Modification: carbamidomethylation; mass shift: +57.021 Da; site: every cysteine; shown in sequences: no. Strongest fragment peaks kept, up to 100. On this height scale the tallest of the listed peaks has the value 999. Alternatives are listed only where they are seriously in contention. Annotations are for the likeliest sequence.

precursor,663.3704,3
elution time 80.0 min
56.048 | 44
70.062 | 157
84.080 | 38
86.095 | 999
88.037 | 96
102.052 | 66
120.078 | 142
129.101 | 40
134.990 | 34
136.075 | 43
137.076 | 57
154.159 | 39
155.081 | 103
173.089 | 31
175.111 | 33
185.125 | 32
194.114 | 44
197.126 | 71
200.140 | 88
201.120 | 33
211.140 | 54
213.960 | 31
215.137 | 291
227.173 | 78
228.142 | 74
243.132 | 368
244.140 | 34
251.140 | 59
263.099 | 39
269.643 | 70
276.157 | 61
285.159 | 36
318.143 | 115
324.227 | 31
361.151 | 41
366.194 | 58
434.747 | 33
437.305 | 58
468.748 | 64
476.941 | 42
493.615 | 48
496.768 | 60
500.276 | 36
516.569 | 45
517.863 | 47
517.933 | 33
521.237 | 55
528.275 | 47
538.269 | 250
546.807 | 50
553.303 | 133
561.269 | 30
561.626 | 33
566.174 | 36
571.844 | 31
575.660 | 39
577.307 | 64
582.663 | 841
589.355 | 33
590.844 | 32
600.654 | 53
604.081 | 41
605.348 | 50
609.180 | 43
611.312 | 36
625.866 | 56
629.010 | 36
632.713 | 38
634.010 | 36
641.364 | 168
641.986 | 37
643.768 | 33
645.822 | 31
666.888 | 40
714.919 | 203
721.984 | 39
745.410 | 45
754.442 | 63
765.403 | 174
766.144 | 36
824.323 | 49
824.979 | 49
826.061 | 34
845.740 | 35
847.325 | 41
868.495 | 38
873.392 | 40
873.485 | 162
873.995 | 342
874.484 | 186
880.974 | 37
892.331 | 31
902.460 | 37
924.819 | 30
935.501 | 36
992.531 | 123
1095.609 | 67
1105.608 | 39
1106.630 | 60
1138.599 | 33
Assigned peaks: 538.269 [y4], 269.643 [y4 2+], 765.403 [y6 +NI], 935.501 [y8 +GI], 992.531 [y9 +G], 496.768 [y9 2+], 1105.608 [y10 +I], 553.303 [y10 2+], 714.919 [y13 2+ +PLI], 873.485 [y16 2+ +PGY], 582.663 [y16 3+], 243.132 [b2 +LE], 521.237 [y4-NH3], 215.137 [a2], 318.143 [int. PGY], 324.227 [int. PLI], 641.364 [int. PGYPLI], 70.062 [Imm-P], 86.095 [Imm-L/I], 136.075 [Imm-Y]
Top hit: LEPGYPLIIGGINIPHER (confidence 0.90)
Modifications: none
Formula: C92H146N24O25
Precursor error: +0.1 ppm
Cleavages seen: 7 of 17
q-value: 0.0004
Neutral mass: 1987.089 Da

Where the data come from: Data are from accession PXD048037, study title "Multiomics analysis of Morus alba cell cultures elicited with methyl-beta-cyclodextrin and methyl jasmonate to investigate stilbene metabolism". The sample derives from Morus alba. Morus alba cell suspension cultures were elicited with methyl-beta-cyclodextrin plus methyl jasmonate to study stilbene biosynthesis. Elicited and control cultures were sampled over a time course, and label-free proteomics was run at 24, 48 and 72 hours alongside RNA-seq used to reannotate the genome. Sample conditions: material: suspension culture cells; extract: total protein, phenol extraction, tryptic digest; time: 72 h. The protein sample was treated with trypsin for digestion. The fragmentation method was CID, and the measurements were made on 6550 iFunnel Q-TOF LC/MS.